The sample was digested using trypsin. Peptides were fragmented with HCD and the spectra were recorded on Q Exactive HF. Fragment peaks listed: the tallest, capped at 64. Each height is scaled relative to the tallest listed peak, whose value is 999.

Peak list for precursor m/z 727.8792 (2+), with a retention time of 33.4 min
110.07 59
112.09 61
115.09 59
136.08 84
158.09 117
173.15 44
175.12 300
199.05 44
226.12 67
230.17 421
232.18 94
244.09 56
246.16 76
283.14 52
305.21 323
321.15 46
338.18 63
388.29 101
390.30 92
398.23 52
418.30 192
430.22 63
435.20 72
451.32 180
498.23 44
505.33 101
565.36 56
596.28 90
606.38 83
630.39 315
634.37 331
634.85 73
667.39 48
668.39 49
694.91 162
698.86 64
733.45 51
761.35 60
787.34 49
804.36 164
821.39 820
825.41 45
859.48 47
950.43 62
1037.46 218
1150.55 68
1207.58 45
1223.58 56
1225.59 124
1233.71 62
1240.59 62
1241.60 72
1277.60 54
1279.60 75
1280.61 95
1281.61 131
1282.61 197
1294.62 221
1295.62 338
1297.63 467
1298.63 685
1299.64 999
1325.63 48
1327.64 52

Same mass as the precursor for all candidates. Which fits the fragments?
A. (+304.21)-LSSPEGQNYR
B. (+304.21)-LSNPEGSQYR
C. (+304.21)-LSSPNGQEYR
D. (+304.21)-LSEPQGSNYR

D fits best.

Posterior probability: 0.99
Matched peaks:
- immonium R-NH3, 112.09
- immonium Y, 136.08
- y1-NH3, 158.09
- y1, 175.12
- internal PQG, 283.14
- intact tag, 305.21
- y2-NH3, 321.15
- y2, 338.18
- a1, 390.30
- b1, 418.30
- y3-NH3, 435.20
- b2, 505.33
- y5, 596.28
- a3, 606.38
- b3, 634.37
- y7-NH3, 804.36
- y7, 821.39
- b5, 859.48
- y8, 950.43
- y9, 1037.46